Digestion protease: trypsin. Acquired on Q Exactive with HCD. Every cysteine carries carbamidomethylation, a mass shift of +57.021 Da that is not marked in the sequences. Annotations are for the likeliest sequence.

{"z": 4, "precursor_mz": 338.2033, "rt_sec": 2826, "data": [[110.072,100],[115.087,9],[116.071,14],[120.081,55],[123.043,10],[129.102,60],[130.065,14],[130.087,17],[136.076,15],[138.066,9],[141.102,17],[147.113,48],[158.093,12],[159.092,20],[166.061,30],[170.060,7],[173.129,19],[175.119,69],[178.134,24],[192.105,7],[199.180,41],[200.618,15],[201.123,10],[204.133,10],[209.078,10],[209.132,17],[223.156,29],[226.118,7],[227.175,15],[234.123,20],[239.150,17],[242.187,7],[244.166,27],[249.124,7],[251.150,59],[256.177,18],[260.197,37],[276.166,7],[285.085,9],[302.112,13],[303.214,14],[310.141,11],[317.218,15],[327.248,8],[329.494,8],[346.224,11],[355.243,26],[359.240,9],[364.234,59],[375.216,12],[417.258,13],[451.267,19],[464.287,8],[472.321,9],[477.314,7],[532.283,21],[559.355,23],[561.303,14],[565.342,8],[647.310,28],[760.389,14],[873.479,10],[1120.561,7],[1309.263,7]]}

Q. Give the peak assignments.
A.
175.119: y1 +R
303.214: y2 +K
417.258: y3 +N
209.132: y3 2+
532.283: y4 +D
647.310: y5 +D
760.389: y6 +I
873.479: y7 +I
375.216: y9 3+ +HI
227.175: b2 +LL
364.234: b3 +H
477.314: b4 +I
158.093: y1-NH3
200.618: y3-NH3 2+
346.224: b3-H2O
199.180: a2
110.072: imm. H

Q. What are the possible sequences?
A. LLHIIIDDNKR
Match confidence: 0.99
Also possible: none found

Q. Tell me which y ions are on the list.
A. y1, y2, y3, y4, y5, y6, y7 and y9.

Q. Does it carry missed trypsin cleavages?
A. Yes: after K10 (1 in all).

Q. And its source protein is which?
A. Condensin complex subunit 3 (NCAPG, Q9BPX3), residues 448 to 458.